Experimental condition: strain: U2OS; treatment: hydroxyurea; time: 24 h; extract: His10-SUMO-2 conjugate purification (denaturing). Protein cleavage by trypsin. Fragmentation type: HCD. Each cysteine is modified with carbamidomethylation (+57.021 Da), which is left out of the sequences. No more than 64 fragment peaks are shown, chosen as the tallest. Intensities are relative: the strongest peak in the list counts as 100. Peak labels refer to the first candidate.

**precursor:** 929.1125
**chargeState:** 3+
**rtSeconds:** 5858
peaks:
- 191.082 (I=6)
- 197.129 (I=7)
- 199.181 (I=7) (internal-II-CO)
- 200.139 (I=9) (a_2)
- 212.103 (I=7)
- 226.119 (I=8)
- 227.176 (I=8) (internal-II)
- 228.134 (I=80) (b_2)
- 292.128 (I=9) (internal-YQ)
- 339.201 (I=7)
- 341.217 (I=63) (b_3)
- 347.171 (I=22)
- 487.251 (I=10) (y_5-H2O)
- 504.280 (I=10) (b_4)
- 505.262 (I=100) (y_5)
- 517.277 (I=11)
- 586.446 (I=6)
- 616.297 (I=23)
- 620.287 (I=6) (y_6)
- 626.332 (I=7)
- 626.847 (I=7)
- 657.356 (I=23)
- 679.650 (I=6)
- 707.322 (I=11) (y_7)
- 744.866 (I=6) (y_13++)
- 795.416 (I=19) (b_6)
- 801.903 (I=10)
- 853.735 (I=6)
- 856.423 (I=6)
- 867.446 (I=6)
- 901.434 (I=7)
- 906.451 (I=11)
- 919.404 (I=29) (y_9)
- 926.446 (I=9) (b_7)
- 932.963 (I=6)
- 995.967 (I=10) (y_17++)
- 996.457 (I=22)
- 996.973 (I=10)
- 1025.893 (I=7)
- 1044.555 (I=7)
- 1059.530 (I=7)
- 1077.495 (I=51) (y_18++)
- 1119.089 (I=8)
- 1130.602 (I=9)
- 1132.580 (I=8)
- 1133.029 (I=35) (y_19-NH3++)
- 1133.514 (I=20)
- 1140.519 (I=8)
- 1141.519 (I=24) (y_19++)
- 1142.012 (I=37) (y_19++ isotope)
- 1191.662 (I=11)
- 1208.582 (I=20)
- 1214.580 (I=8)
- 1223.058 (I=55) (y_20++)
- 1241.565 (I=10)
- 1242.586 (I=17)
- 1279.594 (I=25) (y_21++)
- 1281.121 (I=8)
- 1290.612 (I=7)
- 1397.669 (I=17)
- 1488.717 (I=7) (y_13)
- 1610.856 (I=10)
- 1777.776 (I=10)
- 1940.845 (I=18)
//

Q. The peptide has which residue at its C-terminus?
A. It is lysine (K).

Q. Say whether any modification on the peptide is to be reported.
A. Reportable modification: yes; carbamylation on the N-terminus.

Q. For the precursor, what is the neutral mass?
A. 2784.316 Da [(m/z − 1.00728) × 3].

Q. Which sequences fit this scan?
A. (+43.01)-AIIYQYMEEIYHRIPDSDPSSSK - 99%

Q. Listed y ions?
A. y5, y6, y7, y9, y13, y17, y18, y19, y20 and y21.